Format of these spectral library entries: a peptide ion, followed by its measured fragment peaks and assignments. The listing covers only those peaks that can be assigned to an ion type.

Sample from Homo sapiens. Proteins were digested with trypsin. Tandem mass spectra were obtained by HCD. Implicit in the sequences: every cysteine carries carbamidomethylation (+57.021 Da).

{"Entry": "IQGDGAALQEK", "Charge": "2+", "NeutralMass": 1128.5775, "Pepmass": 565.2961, "peakList": {"84.0449": [23, "immonium E-H2O"], "86.0968": [999, "immonium L/I"], "101.0712": [40, "immonium Q"], "129.1023": [40, "y1-H2O"], "147.1127": [39, "y1"], "186.0870": [20, "int(QG)"], "214.1550": [17, "a2"], "225.1232": [144, "b2-NH3"], "242.1497": [178, "b2"], "258.1442": [36, "y2-H2O"], "276.1552": [52, "y2"], "301.1136": [23, "int(QGD)"], "313.1876": [40, "int(ALQ)"], "386.2035": [72, "y3-H2O"], "387.1870": [78, "y3-NH3"], "404.2145": [80, "y3"], "499.7475": [126, "y10-H2O++"], "517.2991": [80, "y4"], "588.3353": [83, "y5"], "716.3935": [92, "y7"], "831.4155": [39, "y8"], "888.4409": [291, "y9"], "999.4749": [74, "y10-NH3"]}}
ID confidence: 0.99